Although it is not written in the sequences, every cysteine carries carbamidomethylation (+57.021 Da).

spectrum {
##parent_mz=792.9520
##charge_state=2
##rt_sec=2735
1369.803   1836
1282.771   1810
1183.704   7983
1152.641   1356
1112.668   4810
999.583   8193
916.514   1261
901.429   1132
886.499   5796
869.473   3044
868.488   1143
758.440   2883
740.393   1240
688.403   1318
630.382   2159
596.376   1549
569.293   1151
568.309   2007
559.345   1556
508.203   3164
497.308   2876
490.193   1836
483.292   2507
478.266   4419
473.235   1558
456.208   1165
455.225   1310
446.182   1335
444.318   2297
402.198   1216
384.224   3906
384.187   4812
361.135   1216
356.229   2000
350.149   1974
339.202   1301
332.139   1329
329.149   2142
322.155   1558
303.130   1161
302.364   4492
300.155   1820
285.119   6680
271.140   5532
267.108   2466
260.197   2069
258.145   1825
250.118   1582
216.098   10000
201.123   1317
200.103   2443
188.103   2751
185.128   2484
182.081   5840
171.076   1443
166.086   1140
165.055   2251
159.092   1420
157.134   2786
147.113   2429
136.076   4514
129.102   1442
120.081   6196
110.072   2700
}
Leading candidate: NTSVALLQQADALLK
Chance of being right: 99%
Mods: none; Calculated mass: 1583.8883 Da; Precursor error: +0.7 ppm; Bond coverage: 12 of 14; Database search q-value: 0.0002; Observed mass: 1583.889 Da; Peptide ends: one end was not made by the enzyme; Residues the ladder does not order: N1-T2, A12-L13
Peak annotations:
y1-H2O 129.10
y1 147.11
internal-AL-CO 157.13
internal-AL 185.13
a2 188.10
internal-QA 200.10
b2 216.10
internal-SVA 258.15
y2 260.20
b3-H2O 285.12
internal-DAL 300.16
b3 303.13
b4-H2O 384.19
b4 402.20
y4 444.32
b5-H2O 455.23
b5-NH3 456.21
b5 473.24
internal-LLQQ 483.29
y5 559.35
b6-H2O 568.31
b6-NH3 569.29
y6 630.38
y7 758.44
y8-H2O 868.49
y8-NH3 869.47
y8 886.50
y9 999.58
y10 1112.67
y11 1183.70
y12 1282.77
y13 1369.80

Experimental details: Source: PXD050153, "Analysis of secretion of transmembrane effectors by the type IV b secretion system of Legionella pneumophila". The analysed material came from Legionella pneumophila. Protease used: trypsin. MS instrument: Q Exactive | fragmentation: HCD.